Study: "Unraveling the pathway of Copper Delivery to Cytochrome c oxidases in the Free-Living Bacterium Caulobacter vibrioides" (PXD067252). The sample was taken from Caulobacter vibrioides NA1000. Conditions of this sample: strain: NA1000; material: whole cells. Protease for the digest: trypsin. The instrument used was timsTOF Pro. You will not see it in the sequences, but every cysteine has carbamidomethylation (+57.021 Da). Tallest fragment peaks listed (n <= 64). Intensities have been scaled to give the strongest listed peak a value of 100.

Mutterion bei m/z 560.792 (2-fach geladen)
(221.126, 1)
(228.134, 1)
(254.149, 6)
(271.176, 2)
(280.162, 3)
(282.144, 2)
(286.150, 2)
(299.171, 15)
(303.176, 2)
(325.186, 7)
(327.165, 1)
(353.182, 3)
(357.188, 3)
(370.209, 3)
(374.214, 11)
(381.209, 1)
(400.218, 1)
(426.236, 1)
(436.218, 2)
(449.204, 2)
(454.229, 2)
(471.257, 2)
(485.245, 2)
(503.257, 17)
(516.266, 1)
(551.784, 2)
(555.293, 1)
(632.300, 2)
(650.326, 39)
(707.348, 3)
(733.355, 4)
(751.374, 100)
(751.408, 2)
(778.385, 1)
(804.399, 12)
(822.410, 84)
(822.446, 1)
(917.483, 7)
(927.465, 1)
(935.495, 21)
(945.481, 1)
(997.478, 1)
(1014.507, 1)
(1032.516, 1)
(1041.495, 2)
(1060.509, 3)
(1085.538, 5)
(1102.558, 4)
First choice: ANLATFEAQR
Probability correct: 99%
Runners-up: n/a
Mods: none; Theoretical neutral mass: 1119.5673 Da; Share of listed intensity explained: 86%; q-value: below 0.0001; Neutral mass: 1119.569 Da; Order not shown by the fragments: A1-N2, Q9-R10
Ion assignments: 751.374 -> y6, 822.410 -> y7, 650.326 -> y5, 935.495 -> y8, 503.257 -> y4, 299.171 -> b3, 804.399 -> y7-H2O, 374.214 -> y3, 917.483 -> y8-H2O, 370.209 -> b4, 357.188 -> y3-NH3, 353.182 -> b4-NH3, 551.784 -> prec-H2O²⁺, 303.176 -> y2, 271.176 -> a3, 282.144 -> b3-NH3, 454.229 -> b5-NH3, 286.150 -> y2-NH3, 471.257 -> b5, 449.204 -> internal-ATFE, 485.245 -> y4-H2O, 1032.516 -> y9-NH3, 516.266 -> y9-H2O²⁺, 228.134 -> internal-NL, 400.218 -> internal-NLAT